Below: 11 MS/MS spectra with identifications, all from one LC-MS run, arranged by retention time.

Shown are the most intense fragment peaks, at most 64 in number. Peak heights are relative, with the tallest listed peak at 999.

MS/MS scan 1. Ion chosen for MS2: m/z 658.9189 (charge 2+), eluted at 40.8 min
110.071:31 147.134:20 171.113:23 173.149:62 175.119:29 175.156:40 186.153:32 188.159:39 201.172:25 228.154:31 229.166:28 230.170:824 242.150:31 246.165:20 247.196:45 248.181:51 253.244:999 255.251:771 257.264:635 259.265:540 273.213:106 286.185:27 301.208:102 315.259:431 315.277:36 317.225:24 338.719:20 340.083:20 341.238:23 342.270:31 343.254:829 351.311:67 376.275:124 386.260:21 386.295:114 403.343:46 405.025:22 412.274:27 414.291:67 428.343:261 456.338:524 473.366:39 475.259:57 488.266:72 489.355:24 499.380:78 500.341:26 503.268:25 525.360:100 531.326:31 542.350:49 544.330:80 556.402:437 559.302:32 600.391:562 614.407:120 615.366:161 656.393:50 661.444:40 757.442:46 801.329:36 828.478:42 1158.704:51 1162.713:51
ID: (tmt)-ALQNTALK(tmt) [probable]
Fragment ions:
| m/z | ion |
|---|---|
| 376.275 | y1 |
| 489.355 | y2 |
| 661.444 | y4 |
| 301.208 | b1 |
| 414.291 | b2 |
| 542.350 | b3 |
| 656.393 | b4 |
| 757.442 | b5 |
| 828.478 | b6 |
| 273.213 | a1 |
| 386.295 | a2 |
| 230.170 | cleaved tag |

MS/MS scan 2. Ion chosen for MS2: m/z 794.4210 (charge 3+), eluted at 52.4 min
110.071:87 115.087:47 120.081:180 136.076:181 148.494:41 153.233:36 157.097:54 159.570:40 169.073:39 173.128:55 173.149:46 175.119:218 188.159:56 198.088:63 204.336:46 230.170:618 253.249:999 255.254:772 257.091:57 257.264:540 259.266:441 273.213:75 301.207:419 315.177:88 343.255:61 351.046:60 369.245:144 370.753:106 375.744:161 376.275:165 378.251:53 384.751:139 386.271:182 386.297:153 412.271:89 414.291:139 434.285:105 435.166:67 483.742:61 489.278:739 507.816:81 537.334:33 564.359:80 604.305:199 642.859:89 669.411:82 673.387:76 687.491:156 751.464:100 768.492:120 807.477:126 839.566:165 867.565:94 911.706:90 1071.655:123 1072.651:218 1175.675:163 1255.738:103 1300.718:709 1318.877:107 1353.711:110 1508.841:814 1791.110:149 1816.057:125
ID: (tmt)-RPALTVFGNDYNTVDGTGVR [probable]
Fragment ions:
| m/z | ion |
|---|---|
| 175.119 | y1 |
| 489.278 | y5 |
| 604.305 | y6 |
| 386.271 | b1 |
| 768.492 | b5 |
| 384.751 | b5++ |
| 867.565 | b6 |
| 434.285 | b6++ |
| 507.816 | b7++ |
| 1071.655 | b8 |
| 1300.718 | b10 |
| 537.334 | b3-NH3 |
| 751.464 | b5-NH3 |
| 375.744 | b5-H2O++ |
| 839.566 | a6 |
| 120.081 | immonium F |
| 136.076 | immonium Y |
| 230.170 | cleaved tag |

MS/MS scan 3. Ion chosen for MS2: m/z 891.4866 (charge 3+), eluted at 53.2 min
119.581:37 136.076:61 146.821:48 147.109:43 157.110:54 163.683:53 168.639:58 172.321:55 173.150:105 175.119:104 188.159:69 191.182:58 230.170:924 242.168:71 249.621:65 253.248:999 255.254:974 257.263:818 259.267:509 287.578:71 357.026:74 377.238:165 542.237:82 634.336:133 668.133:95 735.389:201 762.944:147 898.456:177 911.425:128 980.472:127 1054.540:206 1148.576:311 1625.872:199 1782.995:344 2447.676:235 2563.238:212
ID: (tmt)-FQETYVGIK(tmt)PAPTAAQYSSR [probable]
Fragment ions:
| m/z | ion |
|---|---|
| 175.119 | y1 |
| 980.472 | y9 |
| 1148.576 | y11 |
| 377.238 | b1 |
| 634.336 | b3 |
| 735.389 | b4 |
| 898.456 | b5 |
| 1054.540 | b7 |
| 762.944 | b9++ |
| 157.110 | y1-H2O |
| 136.076 | immonium Y |
| 230.170 | cleaved tag |

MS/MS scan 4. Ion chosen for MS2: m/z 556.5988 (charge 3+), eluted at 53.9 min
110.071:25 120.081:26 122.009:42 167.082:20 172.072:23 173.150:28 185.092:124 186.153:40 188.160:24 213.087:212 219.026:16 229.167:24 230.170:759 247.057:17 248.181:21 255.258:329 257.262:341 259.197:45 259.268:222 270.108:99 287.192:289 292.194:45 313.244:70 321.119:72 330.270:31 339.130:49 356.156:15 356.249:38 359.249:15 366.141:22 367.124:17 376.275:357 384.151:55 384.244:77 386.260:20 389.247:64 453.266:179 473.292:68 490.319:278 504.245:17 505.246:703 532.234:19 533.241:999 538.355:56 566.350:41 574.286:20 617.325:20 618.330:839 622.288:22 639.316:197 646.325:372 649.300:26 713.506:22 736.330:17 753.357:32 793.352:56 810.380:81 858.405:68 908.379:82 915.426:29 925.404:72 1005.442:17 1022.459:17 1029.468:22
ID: [+229.1629]-GPC[+45.9877]IPDGNC[+45.9877]NK[+229.1629] [probable]
Fragment ions:
| m/z | ion |
|---|---|
| 376.275 | y1 |
| 490.319 | y2 |
| 639.316 | y3 |
| 753.357 | y4 |
| 810.380 | y5 |
| 925.404 | y6 |
| 1022.459 | y7 |
| 287.192 | b1 |
| 384.244 | b2 |
| 533.241 | b3 |
| 646.325 | b4 |
| 858.405 | b6 |
| 915.426 | b7 |
| 1029.468 | b8 |
| 359.249 | y1-NH3 |
| 473.292 | y2-NH3 |
| 622.288 | y3-NH3 |
| 736.330 | y4-NH3 |
| 793.352 | y5-NH3 |
| 908.379 | y6-NH3 |
| 1005.442 | y7-NH3 |
| 259.197 | a1 |
| 356.249 | a2 |
| 505.246 | a3 |
| 618.330 | a4 |
| 172.072 | internal GN |
| 185.092 | internal PD-CO |
| 213.087 | internal PD |
| 247.057 | internal PC[+45.9877] |
| 270.108 | internal PDG |
| 384.151 | internal PDGN |
| 230.170 | cleaved tag |

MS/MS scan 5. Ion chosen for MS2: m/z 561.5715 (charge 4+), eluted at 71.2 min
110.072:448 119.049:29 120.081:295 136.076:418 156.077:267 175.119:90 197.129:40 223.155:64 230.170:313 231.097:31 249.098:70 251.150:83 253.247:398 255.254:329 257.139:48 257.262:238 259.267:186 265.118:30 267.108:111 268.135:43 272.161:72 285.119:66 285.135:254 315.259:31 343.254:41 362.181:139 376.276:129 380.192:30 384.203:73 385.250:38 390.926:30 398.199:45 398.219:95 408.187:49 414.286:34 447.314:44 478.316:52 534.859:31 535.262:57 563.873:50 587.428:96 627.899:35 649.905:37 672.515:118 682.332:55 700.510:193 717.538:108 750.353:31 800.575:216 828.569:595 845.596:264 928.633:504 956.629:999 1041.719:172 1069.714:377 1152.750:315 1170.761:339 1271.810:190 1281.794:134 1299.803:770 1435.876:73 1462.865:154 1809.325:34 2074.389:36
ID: (tmt)-K(tmt)LQQLTEYVFHLEH [confident]
Fragment ions:
| m/z | ion |
|---|---|
| 156.077 | y1 |
| 285.119 | y2 |
| 398.199 | y3 |
| 535.262 | y4 |
| 268.135 | y4++ |
| 682.332 | y5 |
| 587.428 | b1 |
| 700.510 | b2 |
| 828.569 | b3 |
| 956.629 | b4 |
| 1069.714 | b5 |
| 1170.761 | b6 |
| 1299.803 | b7 |
| 1462.865 | b8 |
| 267.108 | y2-H2O |
| 380.192 | y3-H2O |
| 1152.750 | b6-H2O |
| 1281.794 | b7-H2O |
| 672.515 | a2 |
| 800.575 | a3 |
| 928.633 | a4 |
| 1041.719 | a5 |
| 1271.810 | a7 |
| 223.155 | internal HL-CO |
| 231.097 | internal TE |
| 251.150 | internal HL |
| 257.139 | internal FH-CO |
| 285.135 | internal FH |
| 384.203 | internal VFH |
| 398.219 | internal FHL |
| 110.072 | immonium H |
| 120.081 | immonium F |
| 136.076 | immonium Y |
| 230.170 | cleaved tag |

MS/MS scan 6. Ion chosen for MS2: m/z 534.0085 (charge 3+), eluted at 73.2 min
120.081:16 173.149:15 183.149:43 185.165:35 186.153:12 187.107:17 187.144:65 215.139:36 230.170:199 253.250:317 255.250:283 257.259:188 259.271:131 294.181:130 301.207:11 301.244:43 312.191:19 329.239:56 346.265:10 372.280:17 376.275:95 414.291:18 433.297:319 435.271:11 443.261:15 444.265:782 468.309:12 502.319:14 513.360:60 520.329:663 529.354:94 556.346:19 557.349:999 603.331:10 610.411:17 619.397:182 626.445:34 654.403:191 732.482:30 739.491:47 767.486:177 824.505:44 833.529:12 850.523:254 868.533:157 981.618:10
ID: (tmt)-VDIPITLVSGK(tmt) [confident]
Fragment ions:
| m/z | ion |
|---|---|
| 376.275 | y1 |
| 433.297 | y2 |
| 520.329 | y3 |
| 619.397 | y4 |
| 732.482 | y5 |
| 833.529 | y6 |
| 329.239 | b1 |
| 444.265 | b2 |
| 557.349 | b3 |
| 654.403 | b4 |
| 767.486 | b5 |
| 868.533 | b6 |
| 981.618 | b7 |
| 502.319 | y3-H2O |
| 850.523 | b6-H2O |
| 301.244 | a1 |
| 529.354 | a3 |
| 739.491 | a5 |
| 187.107 | internal VS |
| 187.144 | internal IT-CO |
| 215.139 | internal IT |
| 294.181 | internal PIT-H2O |
| 312.191 | internal PIT |
| 230.170 | cleaved tag |

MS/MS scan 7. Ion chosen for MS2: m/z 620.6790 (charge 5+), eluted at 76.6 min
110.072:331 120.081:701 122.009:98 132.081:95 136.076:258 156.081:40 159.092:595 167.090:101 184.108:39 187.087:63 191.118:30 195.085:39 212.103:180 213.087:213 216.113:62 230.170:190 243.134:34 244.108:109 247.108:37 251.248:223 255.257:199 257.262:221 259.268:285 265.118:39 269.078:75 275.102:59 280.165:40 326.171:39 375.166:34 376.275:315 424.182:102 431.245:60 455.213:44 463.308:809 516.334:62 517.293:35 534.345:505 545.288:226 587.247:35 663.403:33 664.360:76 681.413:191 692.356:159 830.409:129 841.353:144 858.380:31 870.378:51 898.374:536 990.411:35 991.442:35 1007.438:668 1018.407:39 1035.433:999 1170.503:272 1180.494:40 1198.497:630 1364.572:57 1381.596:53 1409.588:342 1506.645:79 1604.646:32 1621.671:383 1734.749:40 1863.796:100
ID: [+229.1629]-GSGNFC[+45.9877]GHYPNPDIEYGWC[+45.9877]FASK[+229.1629] [probable]
Fragment ions:
| m/z | ion |
|---|---|
| 376.275 | y1 |
| 463.308 | y2 |
| 534.345 | y3 |
| 681.413 | y4 |
| 830.409 | y5 |
| 431.245 | b3 |
| 545.288 | b4 |
| 692.356 | b5 |
| 841.353 | b6 |
| 898.374 | b7 |
| 1035.433 | b8 |
| 1198.497 | b9 |
| 1409.588 | b11 |
| 1506.645 | b12 |
| 1621.671 | b13 |
| 1734.749 | b14 |
| 1863.796 | b15 |
| 516.334 | y3-H2O |
| 663.403 | y4-H2O |
| 1018.407 | b8-NH3 |
| 1180.494 | b9-H2O |
| 1604.646 | b13-NH3 |
| 517.293 | a4 |
| 664.360 | a5 |
| 870.378 | a7 |
| 1007.438 | a8 |
| 1170.503 | a9 |
| 1381.596 | a11 |
| 184.108 | internal PN-CO |
| 195.085 | internal GH |
| 212.103 | internal PN |
| 213.087 | internal PD |
| 216.113 | internal GW-CO |
| 243.134 | internal IE |
| 244.108 | internal GW |
| 326.171 | internal PDI |
| 375.166 | internal YPN |
| 424.182 | internal PNPD |
| 455.213 | internal PDIE |
| 110.072 | immonium H |
| 120.081 | immonium F |
| 136.076 | immonium Y |
| 159.092 | immonium W |
| 230.170 | cleaved tag |

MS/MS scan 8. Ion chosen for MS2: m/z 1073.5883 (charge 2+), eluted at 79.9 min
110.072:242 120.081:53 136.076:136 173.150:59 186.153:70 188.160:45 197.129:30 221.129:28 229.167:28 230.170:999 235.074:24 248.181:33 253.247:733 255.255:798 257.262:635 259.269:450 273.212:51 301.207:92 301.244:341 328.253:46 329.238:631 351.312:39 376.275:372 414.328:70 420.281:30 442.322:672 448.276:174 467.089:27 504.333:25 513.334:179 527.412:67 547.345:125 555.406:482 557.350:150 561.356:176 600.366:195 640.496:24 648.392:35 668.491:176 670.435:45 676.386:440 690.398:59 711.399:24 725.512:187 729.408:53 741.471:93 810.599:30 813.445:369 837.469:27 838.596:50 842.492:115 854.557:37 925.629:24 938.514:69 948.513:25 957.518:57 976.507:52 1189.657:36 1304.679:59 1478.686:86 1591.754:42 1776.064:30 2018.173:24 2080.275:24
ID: [+229.1629]-VLLLGLSC[+45.9877]DDLESHK[+229.1629] [probable]
Fragment ions:
| m/z | ion |
|---|---|
| 376.275 | y1 |
| 513.334 | y2 |
| 600.366 | y3 |
| 729.408 | y4 |
| 842.492 | y5 |
| 957.518 | y6 |
| 1478.686 | y11 |
| 1591.754 | y12 |
| 329.238 | b1 |
| 442.322 | b2 |
| 555.406 | b3 |
| 668.491 | b4 |
| 725.512 | b5 |
| 838.596 | b6 |
| 925.629 | b7 |
| 1189.657 | b9 |
| 1304.679 | b10 |
| 711.399 | y4-H2O |
| 301.244 | a1 |
| 414.328 | a2 |
| 527.412 | a3 |
| 640.496 | a4 |
| 810.599 | a6 |
| 467.089 | internal SC[+45.9877]DD |
| 110.072 | immonium H |
| 230.170 | cleaved tag |
Another precursor seems to contribute: (tmt)-AFVEHYYTTFDTNRPGLASLYQEASM(ox)LTFEGQK(tmt), 4+, precursor 1073.04. Ions: b2 448.276, y2 504.333, b3 547.345, y3 561.356, b4 676.386, y4 690.398, b5 813.445, y5 837.469, y6 938.514, b6 976.507

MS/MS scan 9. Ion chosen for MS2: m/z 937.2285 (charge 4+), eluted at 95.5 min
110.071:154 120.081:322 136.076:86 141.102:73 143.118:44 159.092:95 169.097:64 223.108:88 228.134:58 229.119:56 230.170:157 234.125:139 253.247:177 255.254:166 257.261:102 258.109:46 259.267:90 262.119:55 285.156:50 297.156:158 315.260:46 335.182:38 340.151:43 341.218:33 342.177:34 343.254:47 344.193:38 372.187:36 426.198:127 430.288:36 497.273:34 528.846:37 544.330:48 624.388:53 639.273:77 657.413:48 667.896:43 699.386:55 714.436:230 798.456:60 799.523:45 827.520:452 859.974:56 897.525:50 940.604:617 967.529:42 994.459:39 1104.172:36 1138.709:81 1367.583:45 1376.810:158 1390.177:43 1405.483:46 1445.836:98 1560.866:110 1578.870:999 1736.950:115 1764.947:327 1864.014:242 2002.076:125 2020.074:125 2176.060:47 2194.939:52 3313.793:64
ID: (tmt)-LNSLGLLPTHTSDWVSSLAPAQEVEYSGGGLNFG [probable]
Fragment ions:
| m/z | ion |
|---|---|
| 223.108 | y2 |
| 343.254 | b1 |
| 544.330 | b3 |
| 657.413 | b4 |
| 714.436 | b5 |
| 827.520 | b6 |
| 940.604 | b7 |
| 1138.709 | b9 |
| 1376.810 | b11 |
| 1578.870 | b13 |
| 1764.947 | b14 |
| 1864.014 | b15 |
| 1445.836 | b12-H2O |
| 1560.866 | b13-H2O |
| 2020.074 | b17-H2O |
| 315.260 | a1 |
| 799.523 | a6 |
| 1736.950 | a14 |
| 141.102 | internal AP-CO |
| 169.097 | internal AP |
| 228.134 | internal LN |
| 229.119 | internal EV |
| 234.125 | internal NF-CO |
| 258.109 | internal QE |
| 262.119 | internal NF |
| 285.156 | internal GLN |
| 297.156 | internal PAQ |
| 342.177 | internal GGLN |
| 372.187 | internal NSLG |
| 426.198 | internal PAQE |
| 639.273 | internal PTHTSD |
| 110.071 | immonium H |
| 120.081 | immonium F |
| 136.076 | immonium Y |
| 159.092 | immonium W |
| 230.170 | cleaved tag |

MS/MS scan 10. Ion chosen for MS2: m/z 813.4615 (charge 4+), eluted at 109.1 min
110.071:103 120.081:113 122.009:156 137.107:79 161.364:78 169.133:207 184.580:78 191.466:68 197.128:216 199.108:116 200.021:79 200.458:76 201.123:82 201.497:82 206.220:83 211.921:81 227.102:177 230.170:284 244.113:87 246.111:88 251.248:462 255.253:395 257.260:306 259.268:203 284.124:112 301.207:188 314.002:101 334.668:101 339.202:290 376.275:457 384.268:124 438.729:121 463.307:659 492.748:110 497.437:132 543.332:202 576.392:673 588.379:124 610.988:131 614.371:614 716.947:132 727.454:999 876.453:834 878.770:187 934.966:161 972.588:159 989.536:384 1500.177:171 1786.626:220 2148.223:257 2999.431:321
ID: [+229.1629]-ALEALC[+45.9877]IPVISPLQEAINQGPEILSK[+229.1629] [probable]
Fragment ions:
| m/z | ion |
|---|---|
| 376.275 | y1 |
| 463.307 | y2 |
| 576.392 | y3 |
| 972.588 | y7 |
| 301.207 | b1 |
| 543.332 | b3 |
| 614.371 | b4 |
| 727.454 | b5 |
| 876.453 | b6 |
| 989.536 | b7 |
| 2148.223 | y18-NH3 |
| 169.133 | internal PV-CO |
| 197.128 | internal PV |
| 199.108 | internal PE-CO |
| 201.123 | internal IS |
| 227.102 | internal PE |
| 284.124 | internal GPE |
| 339.202 | internal PLQ |
| 230.170 | cleaved tag |

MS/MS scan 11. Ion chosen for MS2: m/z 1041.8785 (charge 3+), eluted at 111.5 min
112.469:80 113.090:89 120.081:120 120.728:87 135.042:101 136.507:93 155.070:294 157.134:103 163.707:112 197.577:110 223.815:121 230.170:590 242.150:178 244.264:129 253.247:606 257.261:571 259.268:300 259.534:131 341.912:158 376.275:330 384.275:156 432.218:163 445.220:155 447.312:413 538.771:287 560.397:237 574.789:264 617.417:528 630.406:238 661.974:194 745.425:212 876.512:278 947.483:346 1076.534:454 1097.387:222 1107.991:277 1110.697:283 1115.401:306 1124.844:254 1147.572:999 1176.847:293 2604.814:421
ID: [+229.1629]-ISSLDSDEAIQLQAC[+45.9877]LDAVMQGLAK[+229.1629] [probable]
Fragment ions:
| m/z | ion |
|---|---|
| 376.275 | y1 |
| 447.312 | y2 |
| 560.397 | y3 |
| 617.417 | y4 |
| 876.512 | y6 |
| 630.406 | b4 |
| 745.425 | b5 |
| 947.483 | b7 |
| 1076.534 | b8 |
| 1147.572 | b9 |
| 242.150 | internal GLA |
| 230.170 | cleaved tag |

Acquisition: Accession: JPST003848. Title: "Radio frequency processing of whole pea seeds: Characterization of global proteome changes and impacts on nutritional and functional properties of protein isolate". The sample is from Lathyrus oleraceus subsp. oleraceus. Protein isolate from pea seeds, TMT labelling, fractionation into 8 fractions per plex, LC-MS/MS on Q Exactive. Sample conditions: material: seed protein isolate. The enzyme used for digestion was trypsin. For these measurements the instrument was Q Exactive.